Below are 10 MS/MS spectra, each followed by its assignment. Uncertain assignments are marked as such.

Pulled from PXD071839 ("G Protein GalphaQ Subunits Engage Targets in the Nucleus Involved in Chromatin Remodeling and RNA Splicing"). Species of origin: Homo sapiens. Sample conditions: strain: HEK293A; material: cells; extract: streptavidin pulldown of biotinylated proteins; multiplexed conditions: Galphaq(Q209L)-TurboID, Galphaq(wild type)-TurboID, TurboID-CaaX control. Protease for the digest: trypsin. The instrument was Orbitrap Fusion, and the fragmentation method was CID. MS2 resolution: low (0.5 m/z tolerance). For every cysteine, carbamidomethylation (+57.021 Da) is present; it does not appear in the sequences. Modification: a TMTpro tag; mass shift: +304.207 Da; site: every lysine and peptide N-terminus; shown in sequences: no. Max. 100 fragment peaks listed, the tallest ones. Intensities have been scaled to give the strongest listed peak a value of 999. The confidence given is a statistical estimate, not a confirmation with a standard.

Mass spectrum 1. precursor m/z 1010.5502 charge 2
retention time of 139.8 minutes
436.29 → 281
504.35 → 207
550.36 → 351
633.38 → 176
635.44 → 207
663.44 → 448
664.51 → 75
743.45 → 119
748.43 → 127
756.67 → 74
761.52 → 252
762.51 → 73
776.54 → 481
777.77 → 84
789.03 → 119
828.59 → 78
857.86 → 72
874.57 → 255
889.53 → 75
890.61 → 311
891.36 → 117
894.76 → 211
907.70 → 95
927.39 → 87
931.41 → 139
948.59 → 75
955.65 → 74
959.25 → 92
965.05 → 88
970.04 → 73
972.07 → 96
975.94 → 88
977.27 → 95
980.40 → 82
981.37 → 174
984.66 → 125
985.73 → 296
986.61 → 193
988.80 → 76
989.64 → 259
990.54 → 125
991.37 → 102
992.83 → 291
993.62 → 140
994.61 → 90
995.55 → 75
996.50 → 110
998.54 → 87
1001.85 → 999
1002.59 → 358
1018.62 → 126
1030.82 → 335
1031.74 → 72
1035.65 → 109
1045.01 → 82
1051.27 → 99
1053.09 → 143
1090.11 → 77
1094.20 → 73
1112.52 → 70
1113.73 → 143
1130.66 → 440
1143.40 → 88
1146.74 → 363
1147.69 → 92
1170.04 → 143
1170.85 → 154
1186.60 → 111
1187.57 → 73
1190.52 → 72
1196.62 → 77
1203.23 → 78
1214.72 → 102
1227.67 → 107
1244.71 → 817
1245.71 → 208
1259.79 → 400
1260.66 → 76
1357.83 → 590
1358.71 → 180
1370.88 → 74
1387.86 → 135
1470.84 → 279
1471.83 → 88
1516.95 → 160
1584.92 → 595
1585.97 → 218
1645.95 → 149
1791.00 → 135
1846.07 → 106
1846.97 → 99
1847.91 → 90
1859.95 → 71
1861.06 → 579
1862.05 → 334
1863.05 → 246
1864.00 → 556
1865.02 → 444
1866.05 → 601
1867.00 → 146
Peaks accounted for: 1001.85 prec-H2O++ | 1244.71 y(10)+ | 1584.92 y(13)+ | 1357.83 y(11)+ | 776.54 b(4)+ | 663.44 b(3)+ | 1130.66 y(9)+ | 1259.79 b(8)+ | 1146.74 b(7)+ | 1002.59 y(8)+ | 550.36 b(2)+ | 890.61 b(5)+ | 436.29 b(1)+ | 1470.84 y(12)+ | 874.57 y(7)+ | 761.52 y(6)+ | 1585.97 y(13)+ isotope | 1245.71 y(10)+ isotope | 504.35 y(4)+ | 635.44 a(3)+ | 1358.71 y(11)+ isotope | 633.38 y(5)+ | 1516.95 b(10)+ | 1645.95 b(11)+ | 1387.86 b(9)+ | 1018.62 b(6)+ | 743.45 y(6)-H2O+ | 1227.67 y(10)-NH3+ | 1846.07 b(13)+ | 1846.97 b(13)+ isotope | 1147.69 b(7)+ isotope | 1471.83 y(12)+ isotope | 1260.66 b(8)+ isotope | 664.51 b(3)+ isotope | 1370.88 b(9)-NH3+ | 762.51 y(6)+ isotope | 1112.52 y(9)-H2O+
Proposed sequence: MNLLNQQIQEELSR (confident)
Mass error: +5.7 ppm | Explained intensity: 51% | Precursor neutral mass: 2019.086 Da

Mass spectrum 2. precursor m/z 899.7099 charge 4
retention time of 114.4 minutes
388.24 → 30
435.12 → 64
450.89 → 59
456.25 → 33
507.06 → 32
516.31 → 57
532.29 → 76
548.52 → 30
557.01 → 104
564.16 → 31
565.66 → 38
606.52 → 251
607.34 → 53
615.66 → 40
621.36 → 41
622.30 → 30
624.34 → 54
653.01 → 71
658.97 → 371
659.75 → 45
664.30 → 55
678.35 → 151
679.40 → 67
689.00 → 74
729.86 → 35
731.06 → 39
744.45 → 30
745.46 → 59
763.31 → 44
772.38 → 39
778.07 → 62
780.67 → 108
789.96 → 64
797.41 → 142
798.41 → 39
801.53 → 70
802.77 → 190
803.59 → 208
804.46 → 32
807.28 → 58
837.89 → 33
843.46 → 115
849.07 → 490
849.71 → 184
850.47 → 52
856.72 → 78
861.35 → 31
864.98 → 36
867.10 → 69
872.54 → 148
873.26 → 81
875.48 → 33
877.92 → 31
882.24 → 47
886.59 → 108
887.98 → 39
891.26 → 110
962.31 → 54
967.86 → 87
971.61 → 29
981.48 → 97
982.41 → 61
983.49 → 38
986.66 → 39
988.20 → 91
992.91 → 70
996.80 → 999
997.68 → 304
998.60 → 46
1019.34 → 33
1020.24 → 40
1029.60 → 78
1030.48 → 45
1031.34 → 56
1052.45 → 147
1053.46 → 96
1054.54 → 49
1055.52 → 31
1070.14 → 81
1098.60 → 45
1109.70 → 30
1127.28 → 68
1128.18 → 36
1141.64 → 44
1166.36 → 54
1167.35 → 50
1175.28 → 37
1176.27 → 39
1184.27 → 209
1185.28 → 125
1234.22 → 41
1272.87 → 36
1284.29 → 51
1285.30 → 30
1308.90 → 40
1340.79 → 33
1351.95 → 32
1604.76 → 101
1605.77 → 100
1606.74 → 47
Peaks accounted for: 996.80 b(13)++ | 1184.27 y(19)++ | 802.77 y(15)++ | 678.35 y(6)+ | 872.54 a(6)+ | 1052.45 y(10)+ | 780.67 b(12)++ | 1604.76 y(15)+ | 1605.77 y(15)+ isotope | 981.48 y(9)+ | 1053.46 y(10)+ isotope | 1029.60 b(7)+ | 532.29 b(2)+ | 801.53 b(5)+ | 1127.28 y(18)++ | 679.40 y(6)+ isotope | 435.12 y(3)+ | 982.41 y(9)+ isotope | 807.28 y(7)+ | 1166.36 b(16)++ | 1284.29 y(21)++ | 1030.48 b(7)+ isotope | 621.36 y(5)+ | 1272.87 b(18)++ | 1351.95 b(20)++ | 564.16 y(4)+ | 744.45 b(4)+ | 1109.70 b(15)++
Proposed sequence: LNPDGVETVNDTKPELNVASSEGGEMER (confident)
Mass error: +3.8 ppm | Explained intensity: 38% | Precursor neutral mass: 3594.810 Da

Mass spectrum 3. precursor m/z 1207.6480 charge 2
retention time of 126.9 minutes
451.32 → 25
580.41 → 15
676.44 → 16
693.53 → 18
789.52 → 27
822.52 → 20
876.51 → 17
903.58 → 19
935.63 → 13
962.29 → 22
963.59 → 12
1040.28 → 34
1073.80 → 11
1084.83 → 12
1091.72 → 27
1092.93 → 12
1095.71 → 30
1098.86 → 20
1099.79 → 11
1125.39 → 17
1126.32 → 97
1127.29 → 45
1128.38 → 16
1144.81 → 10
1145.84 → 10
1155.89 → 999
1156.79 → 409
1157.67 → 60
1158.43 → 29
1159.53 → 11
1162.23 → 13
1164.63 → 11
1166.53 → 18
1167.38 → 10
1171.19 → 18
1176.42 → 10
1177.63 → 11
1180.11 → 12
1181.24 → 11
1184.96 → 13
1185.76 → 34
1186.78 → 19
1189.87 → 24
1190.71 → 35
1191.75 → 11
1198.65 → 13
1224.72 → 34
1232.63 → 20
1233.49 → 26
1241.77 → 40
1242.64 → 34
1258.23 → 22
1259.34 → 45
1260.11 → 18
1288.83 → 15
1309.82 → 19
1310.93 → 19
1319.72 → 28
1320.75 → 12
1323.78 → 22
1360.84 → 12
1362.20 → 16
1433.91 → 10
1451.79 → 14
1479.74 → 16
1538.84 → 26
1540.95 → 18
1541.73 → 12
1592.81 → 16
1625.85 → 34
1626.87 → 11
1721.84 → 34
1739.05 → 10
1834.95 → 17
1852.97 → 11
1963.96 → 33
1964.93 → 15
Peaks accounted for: 1190.71 b(8)+ | 1224.72 y(7)+ | 1625.85 y(11)+ | 1721.84 b(12)+ | 1095.71 y(6)+ | 1319.72 b(9)+ | 789.52 b(4)+ | 1091.72 b(7)+ | 1538.84 y(10)+ | 451.32 y(1)+ | 1323.78 y(8)+ | 822.52 y(4)+ | 693.53 y(3)+ | 1320.75 b(9)+ isotope | 1191.75 b(8)+ isotope | 1626.87 y(11)+ isotope
Proposed sequence: EQNLSSQVECLELEK (probable)
Mass error: +6.6 ppm | Explained intensity: 13% | Precursor neutral mass: 2413.281 Da

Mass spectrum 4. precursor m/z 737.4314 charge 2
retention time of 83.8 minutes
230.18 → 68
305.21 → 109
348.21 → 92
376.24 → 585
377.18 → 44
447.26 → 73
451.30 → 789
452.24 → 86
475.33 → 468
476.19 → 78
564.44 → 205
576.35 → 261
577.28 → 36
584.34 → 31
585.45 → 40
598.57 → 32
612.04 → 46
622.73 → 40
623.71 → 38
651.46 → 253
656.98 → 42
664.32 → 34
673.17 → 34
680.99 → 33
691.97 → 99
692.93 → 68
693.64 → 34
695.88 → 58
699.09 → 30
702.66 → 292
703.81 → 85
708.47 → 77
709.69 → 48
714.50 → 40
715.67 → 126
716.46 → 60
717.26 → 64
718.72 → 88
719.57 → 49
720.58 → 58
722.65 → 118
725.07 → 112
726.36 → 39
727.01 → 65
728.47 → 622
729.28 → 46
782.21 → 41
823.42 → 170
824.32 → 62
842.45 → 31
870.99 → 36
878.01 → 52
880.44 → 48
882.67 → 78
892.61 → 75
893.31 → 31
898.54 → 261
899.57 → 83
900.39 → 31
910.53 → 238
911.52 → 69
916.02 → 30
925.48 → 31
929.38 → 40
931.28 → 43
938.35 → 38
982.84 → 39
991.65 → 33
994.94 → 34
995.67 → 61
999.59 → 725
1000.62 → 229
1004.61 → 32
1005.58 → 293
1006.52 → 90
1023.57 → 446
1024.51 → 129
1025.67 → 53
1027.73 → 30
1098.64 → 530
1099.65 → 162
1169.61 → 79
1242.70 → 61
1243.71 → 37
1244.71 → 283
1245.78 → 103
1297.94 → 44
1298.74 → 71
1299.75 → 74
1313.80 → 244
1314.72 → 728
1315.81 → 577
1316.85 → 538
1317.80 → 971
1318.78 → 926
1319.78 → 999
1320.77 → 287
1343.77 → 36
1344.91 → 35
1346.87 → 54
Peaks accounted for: 451.30 y(1)+ | 999.59 y(6)+ | 728.47 prec-H2O++ | 376.24 b(1)+ | 1098.64 y(7)+ | 475.33 b(2)+ | 1023.57 b(7)+ | 1005.58 b(7)-H2O+ | 898.54 y(5)+ | 576.35 b(3)+ | 651.46 y(3)+ | 910.53 b(6)+ | 1000.62 y(6)+ isotope | 564.44 y(2)+ | 823.42 b(5)+ | 1099.65 y(7)+ isotope | 1024.51 b(7)+ isotope | 348.21 a(1)+ | 1006.52 b(7)-H2O+ isotope | 452.24 y(1)+ isotope | 899.57 y(5)+ isotope | 476.19 b(2)+ isotope | 708.47 a(4)+ | 447.26 a(2)+ | 911.52 b(6)+ isotope | 824.32 b(5)+ isotope | 880.44 y(5)-H2O+ | 377.18 b(1)+ isotope | 577.28 b(3)+ isotope
Proposed sequence: AVTCSSIK (confident)
Mass error: -2.4 ppm | Explained intensity: 44% | Precursor neutral mass: 1472.848 Da

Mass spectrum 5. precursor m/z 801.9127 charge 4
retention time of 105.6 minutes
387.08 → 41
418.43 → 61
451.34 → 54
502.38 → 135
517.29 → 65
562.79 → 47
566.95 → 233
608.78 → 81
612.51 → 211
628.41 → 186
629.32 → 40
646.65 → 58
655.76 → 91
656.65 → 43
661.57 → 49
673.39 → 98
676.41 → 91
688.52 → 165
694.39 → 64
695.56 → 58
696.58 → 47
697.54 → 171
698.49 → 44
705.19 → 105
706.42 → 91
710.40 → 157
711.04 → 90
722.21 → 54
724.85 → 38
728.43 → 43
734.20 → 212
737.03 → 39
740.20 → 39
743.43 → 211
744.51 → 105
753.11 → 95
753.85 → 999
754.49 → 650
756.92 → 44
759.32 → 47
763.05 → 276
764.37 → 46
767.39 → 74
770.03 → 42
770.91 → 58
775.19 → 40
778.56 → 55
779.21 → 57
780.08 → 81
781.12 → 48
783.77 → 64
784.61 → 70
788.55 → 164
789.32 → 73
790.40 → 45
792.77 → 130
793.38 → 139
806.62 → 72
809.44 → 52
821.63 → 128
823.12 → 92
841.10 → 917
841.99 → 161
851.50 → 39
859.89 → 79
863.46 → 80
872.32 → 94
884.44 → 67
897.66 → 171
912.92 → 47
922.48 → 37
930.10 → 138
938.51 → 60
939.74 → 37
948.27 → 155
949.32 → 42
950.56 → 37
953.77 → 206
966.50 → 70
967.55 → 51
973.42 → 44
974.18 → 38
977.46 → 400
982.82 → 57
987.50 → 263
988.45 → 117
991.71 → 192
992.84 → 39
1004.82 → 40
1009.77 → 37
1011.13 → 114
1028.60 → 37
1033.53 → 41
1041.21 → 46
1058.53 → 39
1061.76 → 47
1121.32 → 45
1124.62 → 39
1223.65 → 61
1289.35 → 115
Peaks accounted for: 753.85 y(11)++ | 841.10 y(13)++ | 987.50 y(9)+ | 743.43 y(7)+ | 991.71 y(16)++ | 628.41 y(6)+ | 897.66 y(14)++ | 688.52 b(4)-H2O+ or y(17)-H2O+++ | 788.55 y(12)-H2O++ | 710.40 y(10)++ | 948.27 y(15)++ | 988.45 y(9)+ isotope | 1289.35 b(18)++ | 744.51 y(7)+ isotope | 872.32 y(8)+ | 1223.65 b(8)+ | 451.34 a(2)+ | 1041.21 y(17)++ | 629.32 y(6)+ isotope | 1124.62 b(7)+
Proposed sequence: SSVQEECVSTISSSKDEDPLAATR (confident)
Mass error: +3.2 ppm | Explained intensity: 38% | Precursor neutral mass: 3203.622 Da

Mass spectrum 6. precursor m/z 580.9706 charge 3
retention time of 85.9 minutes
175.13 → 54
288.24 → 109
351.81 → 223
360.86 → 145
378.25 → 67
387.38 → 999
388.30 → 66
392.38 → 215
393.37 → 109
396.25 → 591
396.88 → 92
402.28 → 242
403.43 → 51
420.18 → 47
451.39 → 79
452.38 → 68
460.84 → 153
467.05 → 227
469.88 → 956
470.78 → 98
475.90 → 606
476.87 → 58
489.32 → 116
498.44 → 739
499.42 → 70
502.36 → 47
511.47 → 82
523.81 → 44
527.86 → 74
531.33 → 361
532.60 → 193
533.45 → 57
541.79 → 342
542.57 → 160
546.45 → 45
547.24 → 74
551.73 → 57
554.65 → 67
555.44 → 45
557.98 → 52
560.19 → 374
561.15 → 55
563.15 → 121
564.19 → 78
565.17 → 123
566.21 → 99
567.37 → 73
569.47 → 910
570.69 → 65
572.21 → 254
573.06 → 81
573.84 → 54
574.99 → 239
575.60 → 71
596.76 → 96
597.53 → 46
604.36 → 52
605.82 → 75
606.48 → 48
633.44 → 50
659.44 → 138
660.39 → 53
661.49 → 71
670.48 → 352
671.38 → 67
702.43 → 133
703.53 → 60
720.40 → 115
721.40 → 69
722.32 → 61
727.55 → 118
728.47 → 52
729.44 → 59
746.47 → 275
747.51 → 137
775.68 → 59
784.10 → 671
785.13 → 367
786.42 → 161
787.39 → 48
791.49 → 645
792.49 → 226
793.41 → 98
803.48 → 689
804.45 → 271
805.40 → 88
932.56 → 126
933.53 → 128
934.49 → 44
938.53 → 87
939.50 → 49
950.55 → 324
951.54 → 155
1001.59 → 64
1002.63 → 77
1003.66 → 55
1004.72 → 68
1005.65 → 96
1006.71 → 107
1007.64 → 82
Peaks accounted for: 469.88 b(7)++ | 498.44 b(8)++ | 803.48 y(7)+ | 784.10 b(13)++ | 791.49 b(6)+ | 475.90 y(8)++ | 531.33 y(4)+ | 670.48 b(11)++ | 541.79 b(9)++ | 950.55 y(8)+ | 746.47 y(6)+ | 804.45 y(7)+ isotope | 402.28 y(3)+ | 792.49 b(6)+ isotope | 392.38 b(1)+ | 786.42 y(7)-NH3+ | 951.54 y(8)+ isotope | 460.84 b(7)-H2O++ | 659.44 y(5)+ | 747.51 y(6)+ isotope | 702.43 b(5)-H2O+ | 933.53 y(8)-NH3+ | 932.56 y(8)-H2O+ | 727.55 b(12)++ | 489.32 b(2)+ | 720.40 b(5)+ | 288.24 y(2)+ | 938.53 b(7)+ | 511.47 y(9)++ | 721.40 b(5)+ isotope | 703.53 b(5)-H2O+ isotope | 729.44 y(6)-NH3+ | 175.13 y(1)+ | 660.39 y(5)+ isotope | 403.43 y(3)+ isotope | 633.44 b(4)+ | 939.50 b(7)+ isotope | 787.39 y(7)-NH3+ isotope | 934.49 y(8)-NH3+ isotope
Proposed sequence: SPSGSAFGSQENLR (confident)
Mass error: +7.8 ppm | Explained intensity: 53% | Precursor neutral mass: 1739.890 Da

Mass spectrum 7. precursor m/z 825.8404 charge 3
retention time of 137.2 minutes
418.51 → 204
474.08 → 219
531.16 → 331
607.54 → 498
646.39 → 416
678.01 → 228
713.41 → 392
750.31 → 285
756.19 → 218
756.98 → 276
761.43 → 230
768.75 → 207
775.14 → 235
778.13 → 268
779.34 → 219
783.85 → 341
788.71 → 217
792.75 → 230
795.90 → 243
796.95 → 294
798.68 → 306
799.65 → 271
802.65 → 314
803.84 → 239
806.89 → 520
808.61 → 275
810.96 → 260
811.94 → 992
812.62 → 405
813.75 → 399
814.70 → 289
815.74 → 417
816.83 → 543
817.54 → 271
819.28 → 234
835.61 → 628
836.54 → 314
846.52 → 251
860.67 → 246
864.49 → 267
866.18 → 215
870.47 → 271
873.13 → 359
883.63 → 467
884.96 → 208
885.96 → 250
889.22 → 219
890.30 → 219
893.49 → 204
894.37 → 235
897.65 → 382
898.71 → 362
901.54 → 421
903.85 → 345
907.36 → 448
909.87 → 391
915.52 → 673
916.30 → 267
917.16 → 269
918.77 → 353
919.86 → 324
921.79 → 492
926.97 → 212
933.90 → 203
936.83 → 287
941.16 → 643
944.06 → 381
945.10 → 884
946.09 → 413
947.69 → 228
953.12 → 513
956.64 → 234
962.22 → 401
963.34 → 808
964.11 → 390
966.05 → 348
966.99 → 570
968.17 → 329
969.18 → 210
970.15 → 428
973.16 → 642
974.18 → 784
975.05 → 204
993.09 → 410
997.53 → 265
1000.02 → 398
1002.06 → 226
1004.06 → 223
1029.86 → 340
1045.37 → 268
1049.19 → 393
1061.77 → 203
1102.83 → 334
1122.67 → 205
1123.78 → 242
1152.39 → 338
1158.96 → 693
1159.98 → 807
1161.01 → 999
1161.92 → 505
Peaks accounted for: 915.52 y(12)++ | 973.16 y(13)++ | 835.61 y(5)+ | 646.39 b(3)+ | 713.41 y(8)++ | 1029.86 y(14)++ | 836.54 y(5)+ isotope | 817.54 y(5)-H2O+ | 678.01 y(7)++ | 418.51 y(5)++ or b(1)+
Proposed sequence: ILDGFSLASKPLSSK (probable)
Mass error: +2.6 ppm | Explained intensity: 11% | Precursor neutral mass: 2474.499 Da

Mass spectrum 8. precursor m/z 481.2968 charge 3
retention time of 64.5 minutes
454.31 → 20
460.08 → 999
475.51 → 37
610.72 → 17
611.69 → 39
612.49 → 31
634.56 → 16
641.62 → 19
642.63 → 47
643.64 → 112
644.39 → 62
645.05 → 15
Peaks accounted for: 475.51 prec-H2O+++
Proposed sequence: KVM(+15.99)VANR (possible)
Precursor neutral mass: 1440.869 Da

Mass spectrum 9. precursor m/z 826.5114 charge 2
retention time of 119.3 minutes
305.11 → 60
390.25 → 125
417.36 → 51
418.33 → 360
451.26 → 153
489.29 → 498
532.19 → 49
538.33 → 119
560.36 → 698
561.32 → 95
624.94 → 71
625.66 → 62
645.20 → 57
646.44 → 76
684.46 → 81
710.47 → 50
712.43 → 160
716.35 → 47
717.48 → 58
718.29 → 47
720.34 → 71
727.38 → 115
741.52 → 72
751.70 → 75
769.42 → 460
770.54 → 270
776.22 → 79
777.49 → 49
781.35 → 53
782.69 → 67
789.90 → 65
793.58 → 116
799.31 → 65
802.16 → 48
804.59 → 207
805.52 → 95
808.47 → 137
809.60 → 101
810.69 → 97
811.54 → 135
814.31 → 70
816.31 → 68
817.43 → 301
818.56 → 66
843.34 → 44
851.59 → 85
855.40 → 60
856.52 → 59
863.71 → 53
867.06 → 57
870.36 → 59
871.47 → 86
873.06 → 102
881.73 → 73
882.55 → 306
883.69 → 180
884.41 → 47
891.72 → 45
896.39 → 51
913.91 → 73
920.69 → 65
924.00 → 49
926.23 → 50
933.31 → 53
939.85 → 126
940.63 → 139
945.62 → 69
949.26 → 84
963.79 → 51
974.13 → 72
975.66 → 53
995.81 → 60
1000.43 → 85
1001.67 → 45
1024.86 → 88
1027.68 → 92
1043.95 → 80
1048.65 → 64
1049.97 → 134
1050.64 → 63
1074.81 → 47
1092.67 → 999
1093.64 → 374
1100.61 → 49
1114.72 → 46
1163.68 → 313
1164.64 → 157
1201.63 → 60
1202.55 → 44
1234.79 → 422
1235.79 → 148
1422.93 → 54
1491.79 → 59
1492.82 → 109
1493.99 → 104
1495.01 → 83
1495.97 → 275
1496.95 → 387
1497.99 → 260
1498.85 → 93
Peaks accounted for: 1092.67 y(8)+ | 560.36 b(3)+ | 489.29 b(2)+ | 769.42 y(5)+ | 1234.79 y(10)+ | 1093.64 y(8)+ isotope | 418.33 b(1)+ | 1163.68 y(9)+ | 882.55 y(6)+ | 817.43 prec-H2O++ | 770.54 b(5)+ | 712.43 y(4)+ | 1164.64 y(9)+ isotope | 451.26 y(1)+ | 1235.79 y(10)+ isotope | 940.63 b(7)+ | 390.25 a(1)+ | 538.33 y(2)+ | 561.32 b(3)+ isotope | 1027.68 b(8)+ | 1201.63 b(10)+ | 1114.72 b(9)+ | 1202.55 b(10)+ isotope
Proposed sequence: LAAPLLGSSSK (confident)
Mass error: -5.0 ppm | Explained intensity: 50% | Precursor neutral mass: 1651.008 Da

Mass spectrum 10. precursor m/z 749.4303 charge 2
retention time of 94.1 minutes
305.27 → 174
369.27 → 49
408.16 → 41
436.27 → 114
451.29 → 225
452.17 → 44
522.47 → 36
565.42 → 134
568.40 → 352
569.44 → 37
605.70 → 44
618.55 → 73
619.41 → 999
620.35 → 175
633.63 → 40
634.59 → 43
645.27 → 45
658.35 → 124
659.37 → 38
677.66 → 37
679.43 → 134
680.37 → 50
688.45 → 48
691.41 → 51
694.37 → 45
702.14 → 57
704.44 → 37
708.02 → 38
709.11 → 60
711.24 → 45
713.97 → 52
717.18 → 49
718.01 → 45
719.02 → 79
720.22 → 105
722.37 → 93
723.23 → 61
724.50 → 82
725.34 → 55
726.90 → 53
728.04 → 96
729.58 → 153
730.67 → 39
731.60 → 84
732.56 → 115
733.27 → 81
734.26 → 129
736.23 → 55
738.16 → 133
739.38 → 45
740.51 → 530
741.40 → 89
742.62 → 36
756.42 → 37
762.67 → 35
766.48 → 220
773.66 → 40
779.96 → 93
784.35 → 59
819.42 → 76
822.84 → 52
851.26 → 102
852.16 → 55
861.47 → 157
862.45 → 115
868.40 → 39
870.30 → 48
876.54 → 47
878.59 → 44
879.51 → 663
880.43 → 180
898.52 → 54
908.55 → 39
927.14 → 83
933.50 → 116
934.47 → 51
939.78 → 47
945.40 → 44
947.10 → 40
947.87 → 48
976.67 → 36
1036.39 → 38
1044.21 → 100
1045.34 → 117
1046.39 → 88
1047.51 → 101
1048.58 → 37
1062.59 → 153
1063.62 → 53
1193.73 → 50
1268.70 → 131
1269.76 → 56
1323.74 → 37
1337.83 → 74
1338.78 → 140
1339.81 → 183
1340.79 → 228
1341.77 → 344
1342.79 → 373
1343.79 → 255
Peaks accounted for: 619.41 y(3)+ | 879.51 b(5)+ | 740.51 prec-H2O++ | 451.29 y(1)+ | 766.48 b(4)+ | 880.43 b(5)+ isotope | 620.35 y(3)+ isotope | 861.47 b(5)-H2O+ | 1062.59 y(7)+ | 679.43 b(3)+ | 565.42 b(2)+ | 933.50 y(6)+ | 732.56 y(4)+ | 436.27 b(1)+ | 1047.51 b(7)+ | 819.42 y(5)+ | 1063.62 y(7)+ isotope | 934.47 y(6)+ isotope | 680.37 b(3)+ isotope | 452.17 y(1)+ isotope | 408.16 a(1)+ | 1048.58 b(7)+ isotope | 522.47 y(2)+ | 976.67 b(6)+
Proposed sequence: MENSLPAK (confident)
Mass error: -3.8 ppm | Explained intensity: 41% | Precursor neutral mass: 1496.846 Da